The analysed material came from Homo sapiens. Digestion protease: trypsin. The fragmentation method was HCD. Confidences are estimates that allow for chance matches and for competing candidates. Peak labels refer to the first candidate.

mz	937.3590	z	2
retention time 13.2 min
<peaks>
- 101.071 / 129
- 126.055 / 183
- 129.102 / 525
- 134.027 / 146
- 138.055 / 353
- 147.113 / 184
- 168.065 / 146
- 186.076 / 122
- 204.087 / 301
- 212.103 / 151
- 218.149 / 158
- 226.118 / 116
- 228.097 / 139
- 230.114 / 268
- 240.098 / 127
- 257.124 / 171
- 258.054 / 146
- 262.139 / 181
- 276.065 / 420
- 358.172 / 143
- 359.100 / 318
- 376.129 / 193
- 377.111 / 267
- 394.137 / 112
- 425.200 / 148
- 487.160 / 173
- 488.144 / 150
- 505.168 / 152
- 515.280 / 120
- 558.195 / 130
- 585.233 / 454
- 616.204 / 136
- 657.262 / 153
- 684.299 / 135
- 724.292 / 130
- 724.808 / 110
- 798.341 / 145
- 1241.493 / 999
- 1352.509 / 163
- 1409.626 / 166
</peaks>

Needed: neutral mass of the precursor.
With 1.00728 as the proton mass, (m/z − 1.00728) × 2 = 1872.703 Da.

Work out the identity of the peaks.
y(1) 147.113, y(2) 262.139, y(3) 425.200, y(4) 585.233, y(5) 684.299, y(6) 798.341, y(10) 1241.493, b(2) 276.065, b(3) 377.111, b(4) 505.168, y(1)-H2O 129.102, y(11)-NH3 1352.509, b(2)-H2O 258.054, b(3)-H2O 359.100, b(4)-H2O 487.160, b(4)-NH3 488.144, b(5)-NH3 616.204, internal TQ-H2O 212.103, internal QP 226.118, internal TQ 230.114, internal QQ 257.124, internal TQQ 358.172, internal PGC[Carbamidomethyl]EN 558.195, internal PGC[Carbamidomethyl]ENV 657.262, immonium Q 101.071

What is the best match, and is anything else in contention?
1. C[Carbamidomethyl]N[Deamidated]TQQPGC[Carbamidomethyl]ENVC[Carbamidomethyl]YDK - 0.98